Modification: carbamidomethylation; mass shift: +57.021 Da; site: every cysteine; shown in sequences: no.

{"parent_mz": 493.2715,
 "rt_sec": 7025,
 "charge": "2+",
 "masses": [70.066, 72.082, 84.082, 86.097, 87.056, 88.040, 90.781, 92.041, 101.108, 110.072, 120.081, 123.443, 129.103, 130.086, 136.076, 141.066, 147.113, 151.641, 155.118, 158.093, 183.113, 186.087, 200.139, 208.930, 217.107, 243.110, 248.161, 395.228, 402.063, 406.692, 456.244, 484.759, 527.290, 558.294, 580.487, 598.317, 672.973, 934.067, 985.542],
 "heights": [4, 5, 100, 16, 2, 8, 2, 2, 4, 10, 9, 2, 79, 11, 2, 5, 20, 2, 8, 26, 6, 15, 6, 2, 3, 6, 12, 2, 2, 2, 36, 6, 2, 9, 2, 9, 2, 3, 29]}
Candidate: KAVEYFTK
Estimated probability: 0.99
Could also be: nothing close
Molecular formula: C47H72N10O13
Monoisotopic mass: 984.5280 Da
Explained intensity: 64%
Bond coverage: 5 of 7
Organism: Helicobacter pylori
Observed mass: 984.528 Da
Order not fixed by the main ion series: K1-A2, V3-E4
Fragment ions:
72.082  imm(V)
84.082  imm(K-NH3)
101.108  a_1
120.081  imm(F)
129.103  y_1-H2O
130.086  y_1-NH3
136.076  imm(Y)
147.113  y_1
183.113  b_2-NH3
200.139  b_2
248.161  y_2
395.228  y_3
484.759  precursor-NH3++
558.294  y_4
985.542  precursor

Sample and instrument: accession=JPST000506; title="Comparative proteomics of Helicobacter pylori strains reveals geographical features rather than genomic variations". Sample conditions: organism: Helicobacter pylori. Enzyme used for proteolysis: trypsin.